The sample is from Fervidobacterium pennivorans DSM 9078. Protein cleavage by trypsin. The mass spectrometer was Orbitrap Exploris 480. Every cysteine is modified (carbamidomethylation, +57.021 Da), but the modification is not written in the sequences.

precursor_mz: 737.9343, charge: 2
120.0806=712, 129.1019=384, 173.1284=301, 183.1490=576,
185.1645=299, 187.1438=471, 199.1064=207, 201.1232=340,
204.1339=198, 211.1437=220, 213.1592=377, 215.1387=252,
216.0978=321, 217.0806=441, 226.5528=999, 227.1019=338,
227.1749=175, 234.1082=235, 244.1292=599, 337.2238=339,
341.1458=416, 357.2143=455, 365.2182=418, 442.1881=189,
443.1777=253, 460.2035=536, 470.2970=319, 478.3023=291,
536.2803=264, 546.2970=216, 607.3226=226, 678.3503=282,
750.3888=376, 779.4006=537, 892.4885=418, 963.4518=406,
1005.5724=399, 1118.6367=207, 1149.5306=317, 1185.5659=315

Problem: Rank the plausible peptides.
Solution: SGVIILITAAGGAFGK
Certainty: 0.99

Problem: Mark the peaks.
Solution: 120.0806 = immonium F, 244.1292 = b3, 779.4006 = y9, 357.2143 = b4, 892.4885 = y10, 1005.5724 = y11, 129.1019 = y1-H2O, 470.2970 = b5, 678.3503 = y8, 536.2803 = y6, 607.3226 = y7, 1118.6367 = y12, 204.1339 = y2

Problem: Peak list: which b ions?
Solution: b3, b4 and b5.

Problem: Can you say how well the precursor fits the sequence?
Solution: The theoretical m/z is 737.9350, which gives an error of -1.0 ppm.

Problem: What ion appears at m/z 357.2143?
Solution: m/z 357.2143 is labelled b4, which refers to the first 4 residues (SGVI), charge 1+.

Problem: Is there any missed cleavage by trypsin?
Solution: There are none.